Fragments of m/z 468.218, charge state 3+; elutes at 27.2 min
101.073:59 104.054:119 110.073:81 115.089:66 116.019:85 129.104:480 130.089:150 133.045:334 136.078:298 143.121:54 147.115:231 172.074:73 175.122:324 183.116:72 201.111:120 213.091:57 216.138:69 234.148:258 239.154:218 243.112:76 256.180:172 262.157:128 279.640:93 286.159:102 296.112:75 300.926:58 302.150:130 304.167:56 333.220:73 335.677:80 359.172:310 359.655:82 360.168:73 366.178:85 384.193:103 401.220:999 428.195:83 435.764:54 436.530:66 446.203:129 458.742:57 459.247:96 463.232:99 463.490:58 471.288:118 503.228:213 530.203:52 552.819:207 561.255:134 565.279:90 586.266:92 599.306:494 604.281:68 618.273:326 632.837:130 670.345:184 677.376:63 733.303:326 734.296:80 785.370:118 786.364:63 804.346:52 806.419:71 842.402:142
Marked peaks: 175.122 is y1 +R, 304.167 is y2 +E, 401.220 is y3 +P, 201.111 is y3(2+), 561.255 is y4 +C[+57.0215], 618.273 is y5 +G, 733.303 is y6 +D, 804.346 is y7 +A, 256.180 is b2 +VR, 599.306 is b5 +PDM, 670.345 is b6 +A, 335.677 is b6(2+), 785.370 is b7 +D, 842.402 is b8 +G, 286.159 is y2-H2O, 384.193 is y3-NH3, 239.154 is b2-NH3, 213.091 is internal-PD, 530.203 is internal-PDMAD, 104.054 is Imm-M, 133.045 is Imm-C(cam)
Interpretation: VRPDMADGC[+57.0215]PER
How sure: 0.99
Not ruled out: none
Modifications: carbamidomethylation on C9
Calculated monoisotopic mass: 1401.6129 Da
Explained intensity: 47%
Bond coverage: 8 of 11
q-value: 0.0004
Precursor neutral mass: 1401.632 Da

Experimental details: Sample details: material: bacterial cells; medium: meat simulation medium; time: exponential growth phase. The digesting enzyme was trypsin. The fragmentation method was HCD, and the measurements were made on Q Exactive HF-X.